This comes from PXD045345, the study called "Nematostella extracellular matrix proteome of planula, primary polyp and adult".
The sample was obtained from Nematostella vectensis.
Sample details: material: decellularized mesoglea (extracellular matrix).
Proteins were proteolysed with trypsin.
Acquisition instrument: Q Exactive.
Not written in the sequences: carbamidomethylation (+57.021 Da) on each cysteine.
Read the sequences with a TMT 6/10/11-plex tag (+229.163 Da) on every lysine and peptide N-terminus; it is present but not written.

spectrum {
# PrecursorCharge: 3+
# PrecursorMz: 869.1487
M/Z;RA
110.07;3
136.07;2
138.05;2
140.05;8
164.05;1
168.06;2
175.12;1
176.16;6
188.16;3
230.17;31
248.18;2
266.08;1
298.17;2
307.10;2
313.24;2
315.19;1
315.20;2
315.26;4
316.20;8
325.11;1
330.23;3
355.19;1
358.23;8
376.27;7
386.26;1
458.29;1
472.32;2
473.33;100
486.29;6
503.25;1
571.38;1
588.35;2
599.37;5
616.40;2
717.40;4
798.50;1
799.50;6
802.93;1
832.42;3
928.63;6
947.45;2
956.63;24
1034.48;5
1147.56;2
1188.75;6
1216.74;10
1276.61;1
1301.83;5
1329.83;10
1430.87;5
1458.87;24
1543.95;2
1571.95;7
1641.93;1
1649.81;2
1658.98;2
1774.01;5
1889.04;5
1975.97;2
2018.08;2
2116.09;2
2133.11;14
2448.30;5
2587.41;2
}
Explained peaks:
136.07 → imm Y
230.17 → whole tag
330.23 → a1
358.23 → b1
376.27 → y1
458.29 → a2
473.33 → y2
486.29 → b2
503.25 → int(PYLE)
571.38 → a3
588.35 → y3
599.37 → b3
717.40 → y4
832.42 → y5
928.63 → a4
947.45 → y6
956.63 → b4
1034.48 → y7
1147.56 → y8
1188.75 → a6
1216.74 → b6
1276.61 → y9
1301.83 → a7
1329.83 → b7
1430.87 → a8
1458.87 → b8
1543.95 → a9
1571.95 → b9
1649.81 → y12
1658.98 → b10
1774.01 → b11
1889.04 → b12
2018.08 → b13
2116.09 → b14-NH3
2133.11 → b14
Best hit: QQLKPYLEISDDEDPK
Probability correct: 99%
Other possibilities: nothing close
Modifications: only the fixed ones; Intensity explained: 80%; Cleavages seen: 14 of 15; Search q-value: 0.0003; Taxon: Nematostella vectensis; Neutral mass: 2604.424 Da; Order taken from the database: P5-Y6